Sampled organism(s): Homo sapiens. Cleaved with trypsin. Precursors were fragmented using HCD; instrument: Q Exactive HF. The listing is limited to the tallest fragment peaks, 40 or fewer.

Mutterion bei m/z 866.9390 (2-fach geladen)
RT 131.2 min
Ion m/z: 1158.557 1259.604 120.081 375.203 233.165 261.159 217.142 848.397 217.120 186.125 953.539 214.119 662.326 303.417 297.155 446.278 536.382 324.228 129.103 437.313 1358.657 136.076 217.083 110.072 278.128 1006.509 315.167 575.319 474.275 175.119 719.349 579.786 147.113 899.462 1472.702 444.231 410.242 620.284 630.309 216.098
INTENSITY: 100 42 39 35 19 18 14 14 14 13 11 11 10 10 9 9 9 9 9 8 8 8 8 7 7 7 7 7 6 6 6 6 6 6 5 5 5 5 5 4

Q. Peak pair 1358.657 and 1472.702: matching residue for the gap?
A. The two peaks differ by 114.045; this matches asparagine (N), residue mass 114.043.

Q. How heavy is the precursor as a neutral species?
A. With 1.00728 as the proton mass, (m/z − 1.00728) × 2 = 1731.863 Da.

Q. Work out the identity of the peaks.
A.
* 175.119 = y1 +R
* 278.128 = y2 +C
* 620.284 = y5 +NVE
* 719.349 = y6 +V
* 848.397 = y7 +E
* 1158.557 = y10 +PNV
* 579.786 = y10++
* 1259.604 = y11 +T
* 630.309 = y11++
* 1358.657 = y12 +V
* 1472.702 = y13 +N
* 261.159 = b2 +FL
* 375.203 = b3 +N
* 474.275 = b4 +V
* 575.319 = b5 +T
* 233.165 = a2
* 446.278 = a4
* 186.125 = int NV-CO
* 214.119 = int NV
* 297.155 = int NVT-H2O
* 315.167 = int NVT
* 120.081 = imm(F)

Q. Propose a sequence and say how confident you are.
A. FLNVTPNVEVNVECR 99%

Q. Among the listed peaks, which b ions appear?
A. b2, b3, b4 and b5.